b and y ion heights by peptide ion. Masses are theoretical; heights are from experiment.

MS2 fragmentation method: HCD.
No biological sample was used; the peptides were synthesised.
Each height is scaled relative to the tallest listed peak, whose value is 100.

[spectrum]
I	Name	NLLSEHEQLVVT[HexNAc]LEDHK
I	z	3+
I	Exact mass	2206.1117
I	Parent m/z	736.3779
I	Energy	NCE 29
m/z & Relative intensity [%] & Annotation \\
284.172 & 100 & y(2) \\
228.134 & 66 & b(2) \\
823.394 & 41 & b(7) \\
1064.537 & 40 & b(9) \\
951.453 & 38 & b(8) \\
1163.605 & 38 & b(10) \\
341.218 & 36 & b(3) \\
528.241 & 25 & y(4) \\
399.199 & 24 & y(3) \\
1262.674 & 22 & b(11) \\
641.325 & 19 & y(5) \\
694.352 & 19 & b(6) \\
532.772 & 8 & b(9) 2+ \\
147.113 & 5 & y(1) \\
990.500 & 5 & y(15) 2+ \\
1044.521 & 5 & y(7) \\
428.250 & 4 & b(4) \\
476.230 & 4 & b(8) 2+ \\

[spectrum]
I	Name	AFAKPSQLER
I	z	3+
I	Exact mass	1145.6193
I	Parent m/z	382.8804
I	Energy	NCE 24
m/z & Relative intensity [%] & Annotation \\
729.389 & 100 & y(6) \\
730.388 & 33 & b(7) \\
365.198 & 30 & y(6) 2+ \\
464.764 & 30 & y(8) 2+ \\
538.298 & 30 & y(9) 2+ \\
429.246 & 16 & y(7) 2+ \\
219.113 & 12 & b(2) \\
417.246 & 12 & y(3) \\
365.698 & 9 & b(7) 2+ \\
304.162 & 5 & y(2) \\
632.336 & 5 & y(5) \\
175.119 & 4 & y(1) \\
545.304 & 3 & y(4) \\
418.245 & 2 & b(4) \\
857.484 & 2 & y(7) \\

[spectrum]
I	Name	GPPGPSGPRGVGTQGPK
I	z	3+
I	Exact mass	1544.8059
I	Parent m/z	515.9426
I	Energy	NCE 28
m/z & Relative intensity [%] & Annotation \\
696.373 & 100 & y(15) 2+ \\
647.847 & 11 & y(14) 2+ \\
155.081 & 9 & b(2) \\
619.336 & 6 & y(13) 2+ \\

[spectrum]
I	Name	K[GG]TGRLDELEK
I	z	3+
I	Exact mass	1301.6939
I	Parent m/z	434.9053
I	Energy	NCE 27
m/z & Relative intensity [%] & Annotation \\
530.785 & 100 & y(9) 2+ \\
480.261 & 63 & y(8) 2+ \\
147.113 & 28 & y(1) \\
518.282 & 11 & y(4) \\
457.738 & 9 & b(7) 2+ \\
914.469 & 8 & b(7) \\
276.155 & 7 & y(2) \\
389.239 & 7 & y(3) \\
514.280 & 6 & b(8) 2+ \\
393.217 & 5 & b(6) 2+ \\
578.801 & 5 & b(9) 2+ \\
401.214 & 3 & b(3) \\
633.309 & 3 & y(5) \\
785.426 & 3 & b(6) \\
746.393 & 2 & y(6) \\
1027.553 & 2 & b(8) \\
1060.563 & 2 & y(9) \\
279.161 & 1 & b(4) 2+ \\
344.193 & 1 & b(2) \\
451.751 & 1 & y(7) 2+ \\

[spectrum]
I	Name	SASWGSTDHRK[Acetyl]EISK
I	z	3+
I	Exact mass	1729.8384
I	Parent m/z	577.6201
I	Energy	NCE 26
m/z & Relative intensity [%] & Annotation \\
786.892 & 100 & y(13) 2+ \\
650.336 & 92 & y(11) 2+ \\
743.376 & 46 & y(12) 2+ \\
159.076 & 20 & b(2) \\
470.272 & 14 & y(7) 2+ \\
621.826 & 10 & y(10) 2+ \\
822.410 & 5 & y(14) 2+ \\
246.108 & 3 & b(3) \\
234.145 & 2 & y(2) \\
939.537 & 2 & y(7) \\

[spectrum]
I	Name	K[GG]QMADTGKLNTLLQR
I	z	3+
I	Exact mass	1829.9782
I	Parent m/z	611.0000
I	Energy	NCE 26
m/z & Relative intensity [%] & Annotation \\
730.898 & 100 & y(13) 2+ \\
572.346 & 40 & y(10) 2+ \\
744.436 & 35 & y(6) \\
665.378 & 29 & y(12) 2+ \\
857.520 & 26 & y(7) \\
630.393 & 22 & y(5) \\
846.377 & 22 & b(7) \\
688.308 & 21 & b(5) \\
371.204 & 20 & b(2) \\
794.927 & 18 & y(14) 2+ \\
629.859 & 17 & y(11) 2+ \\
502.244 & 13 & b(3) \\
529.346 & 13 & y(4) \\
544.282 & 13 & b(9) 2+ \\
416.262 & 11 & y(3) \\
974.472 & 11 & b(8) \\
175.119 & 10 & y(1) \\
601.303 & 9 & b(10) 2+ \\
487.740 & 5 & b(8) 2+ \\

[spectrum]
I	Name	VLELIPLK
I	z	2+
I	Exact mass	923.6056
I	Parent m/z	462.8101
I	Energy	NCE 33
m/z & Relative intensity [%] & Annotation \\
357.250 & 100 & y(3) \\
712.460 & 29 & y(6) \\
213.160 & 17 & b(2) \\
825.544 & 12 & y(7) \\
147.113 & 10 & y(1) \\
470.334 & 9 & y(4) \\
583.418 & 9 & y(5) \\
260.197 & 6 & y(2) \\
342.202 & 4 & b(3) \\
455.286 & 1 & b(4) \\

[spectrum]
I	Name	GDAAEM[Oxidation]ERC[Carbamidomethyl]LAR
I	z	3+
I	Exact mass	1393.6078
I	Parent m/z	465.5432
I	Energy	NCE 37
m/z & Relative intensity [%] & Annotation \\
175.119 & 100 & y(1) \\
173.056 & 76 & b(2) \\
540.750 & 64 & y(8) 2+ \\
576.268 & 58 & y(9) 2+ \\
338.190 & 45 & y(5) 2+ \\
244.093 & 42 & b(3) \\
519.271 & 39 & y(4) \\
402.711 & 36 & y(6) 2+ \\
476.229 & 30 & y(7) 2+ \\
611.787 & 27 & y(10) 2+ \\
246.156 & 24 & y(2) \\
359.240 & 18 & y(3) \\

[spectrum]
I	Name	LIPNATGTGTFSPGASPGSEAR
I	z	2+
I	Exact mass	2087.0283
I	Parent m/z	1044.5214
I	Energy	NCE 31
m/z & Relative intensity [%] & Annotation \\
928.448 & 100 & y(10) \\
616.305 & 51 & y(6) \\
1015.480 & 50 & y(11) \\
931.437 & 34 & y(20) 2+ \\
1320.618 & 31 & y(14) \\
1162.549 & 30 & y(12) \\
703.337 & 29 & y(7) \\
1478.687 & 27 & y(16) \\
1579.735 & 19 & y(17) \\
1263.596 & 15 & y(13) \\
1421.666 & 13 & y(15) \\
246.156 & 12 & y(2) \\
175.119 & 10 & y(1) \\
831.396 & 10 & y(9) \\
1650.772 & 9 & y(18) \\
774.374 & 7 & y(8) \\
1861.868 & 7 & y(20) \\
227.175 & 4 & b(2) \\
519.252 & 4 & y(5) \\
375.199 & 3 & y(3) \\
462.231 & 3 & y(4) \\
1764.815 & 3 & y(19) \\
509.308 & 2 & b(5) \\
987.979 & 2 & y(21) 2+ \\
790.371 & 1 & y(17) 2+ \\
882.911 & 1 & y(19) 2+ \\

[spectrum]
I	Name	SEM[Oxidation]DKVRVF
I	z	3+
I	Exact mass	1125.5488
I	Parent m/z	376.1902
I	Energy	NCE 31
m/z & Relative intensity [%] & Annotation \\
520.324 & 100 & y(4) \\
421.256 & 61 & y(3) \\
763.446 & 50 & y(6) \\
648.419 & 44 & y(5) \\
455.744 & 32 & y(7) 2+ \\
166.086 & 26 & y(1) \\
324.713 & 17 & y(5) 2+ \\
382.227 & 13 & y(6) 2+ \\
217.082 & 10 & b(2) \\
265.155 & 7 & y(2) \\